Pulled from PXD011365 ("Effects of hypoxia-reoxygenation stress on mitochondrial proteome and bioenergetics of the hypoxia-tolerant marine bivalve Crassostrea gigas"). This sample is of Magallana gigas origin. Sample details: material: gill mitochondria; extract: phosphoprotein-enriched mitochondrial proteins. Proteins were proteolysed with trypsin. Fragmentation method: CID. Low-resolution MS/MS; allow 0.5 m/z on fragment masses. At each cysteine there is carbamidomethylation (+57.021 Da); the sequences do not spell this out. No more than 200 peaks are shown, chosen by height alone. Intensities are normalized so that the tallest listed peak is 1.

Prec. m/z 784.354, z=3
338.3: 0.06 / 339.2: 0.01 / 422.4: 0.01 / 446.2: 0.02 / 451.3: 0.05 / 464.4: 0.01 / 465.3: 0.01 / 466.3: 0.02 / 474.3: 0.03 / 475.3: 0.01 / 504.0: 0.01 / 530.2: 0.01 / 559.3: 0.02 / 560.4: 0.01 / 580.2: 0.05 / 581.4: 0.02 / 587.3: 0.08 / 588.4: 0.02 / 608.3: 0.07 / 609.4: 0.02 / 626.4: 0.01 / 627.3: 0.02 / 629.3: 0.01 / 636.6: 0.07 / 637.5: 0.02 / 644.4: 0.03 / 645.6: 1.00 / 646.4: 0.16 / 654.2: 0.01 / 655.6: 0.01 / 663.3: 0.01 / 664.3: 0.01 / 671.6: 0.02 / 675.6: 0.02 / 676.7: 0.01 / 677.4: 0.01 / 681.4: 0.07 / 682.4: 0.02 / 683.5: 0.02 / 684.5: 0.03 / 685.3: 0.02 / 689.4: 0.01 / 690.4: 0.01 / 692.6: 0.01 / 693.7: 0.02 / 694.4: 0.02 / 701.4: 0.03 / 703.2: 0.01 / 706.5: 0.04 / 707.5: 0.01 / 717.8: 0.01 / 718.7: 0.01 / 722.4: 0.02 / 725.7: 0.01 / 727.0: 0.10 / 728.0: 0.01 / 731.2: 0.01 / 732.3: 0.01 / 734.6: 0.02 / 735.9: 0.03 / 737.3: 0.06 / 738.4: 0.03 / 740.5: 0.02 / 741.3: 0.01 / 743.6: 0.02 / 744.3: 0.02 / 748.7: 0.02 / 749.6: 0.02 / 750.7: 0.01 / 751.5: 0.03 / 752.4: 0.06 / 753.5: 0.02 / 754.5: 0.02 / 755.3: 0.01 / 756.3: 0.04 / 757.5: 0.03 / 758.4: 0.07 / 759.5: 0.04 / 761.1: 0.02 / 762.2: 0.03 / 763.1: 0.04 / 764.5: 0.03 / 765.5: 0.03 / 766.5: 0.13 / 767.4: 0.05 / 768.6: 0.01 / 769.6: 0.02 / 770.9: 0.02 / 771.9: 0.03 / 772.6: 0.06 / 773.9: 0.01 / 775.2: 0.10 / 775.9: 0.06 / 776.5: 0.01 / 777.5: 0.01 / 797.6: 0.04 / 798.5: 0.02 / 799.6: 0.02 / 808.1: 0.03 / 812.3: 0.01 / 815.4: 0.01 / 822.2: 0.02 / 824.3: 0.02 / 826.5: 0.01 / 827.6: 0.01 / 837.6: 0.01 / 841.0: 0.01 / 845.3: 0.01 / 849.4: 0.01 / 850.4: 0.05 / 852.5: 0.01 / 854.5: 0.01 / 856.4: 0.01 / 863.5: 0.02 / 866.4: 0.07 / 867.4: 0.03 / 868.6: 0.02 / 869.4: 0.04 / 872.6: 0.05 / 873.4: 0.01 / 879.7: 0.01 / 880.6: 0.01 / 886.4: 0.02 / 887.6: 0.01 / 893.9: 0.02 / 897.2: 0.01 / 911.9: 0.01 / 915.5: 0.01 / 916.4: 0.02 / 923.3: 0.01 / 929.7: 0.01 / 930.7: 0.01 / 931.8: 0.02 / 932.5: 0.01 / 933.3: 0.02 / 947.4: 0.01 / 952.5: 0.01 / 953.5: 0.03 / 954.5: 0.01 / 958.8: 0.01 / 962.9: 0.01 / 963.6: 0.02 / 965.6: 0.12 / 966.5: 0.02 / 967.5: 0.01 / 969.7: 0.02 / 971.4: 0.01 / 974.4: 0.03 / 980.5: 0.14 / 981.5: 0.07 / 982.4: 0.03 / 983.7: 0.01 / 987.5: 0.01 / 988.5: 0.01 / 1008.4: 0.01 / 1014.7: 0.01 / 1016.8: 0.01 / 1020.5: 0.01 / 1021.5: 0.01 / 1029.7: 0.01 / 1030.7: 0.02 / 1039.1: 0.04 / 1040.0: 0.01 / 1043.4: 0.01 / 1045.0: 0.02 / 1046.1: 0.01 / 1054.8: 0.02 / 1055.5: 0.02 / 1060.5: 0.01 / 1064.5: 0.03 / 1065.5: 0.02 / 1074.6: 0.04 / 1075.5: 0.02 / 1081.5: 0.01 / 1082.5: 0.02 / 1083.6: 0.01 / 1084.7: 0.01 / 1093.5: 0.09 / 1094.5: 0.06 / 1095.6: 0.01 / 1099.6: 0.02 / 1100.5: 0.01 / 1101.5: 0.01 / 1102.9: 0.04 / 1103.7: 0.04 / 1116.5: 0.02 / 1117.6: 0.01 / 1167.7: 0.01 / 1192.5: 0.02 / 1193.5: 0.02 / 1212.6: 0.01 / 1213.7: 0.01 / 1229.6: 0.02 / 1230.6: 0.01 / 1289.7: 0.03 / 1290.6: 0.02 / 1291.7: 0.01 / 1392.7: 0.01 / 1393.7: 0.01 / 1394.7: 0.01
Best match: NKPASEMPSTDEVDLEWM[Oxidation]AGK [confident, 99%]
PTMs: oxidation on M18; Chemical formula: C99H155N25O37S2; Bonds covered: 8 of 20; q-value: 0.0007; Precursor neutral mass: 2350.040 Da; Residues the ladder does not order: N1-E6, P8-E12, V13-D14, W17-M18, G20-K21
Fragment annotation: y5 608.3 | y5 iso1 609.4 | b6 627.3 | b12^2 644.4 | y11-H2O^2 645.6 | y6 737.3 | y6 iso1 738.4 | b14^2 751.5 | b7 758.4 | b7 iso1 759.5 | y14^2 797.6 | b15^2 808.1 | y7 850.4 | b16^2 872.6 | y8 or b17^2 965.6 | b18^2 1039.1 | y9 1064.5 | y9 iso1 1065.5 | b19^2 1074.6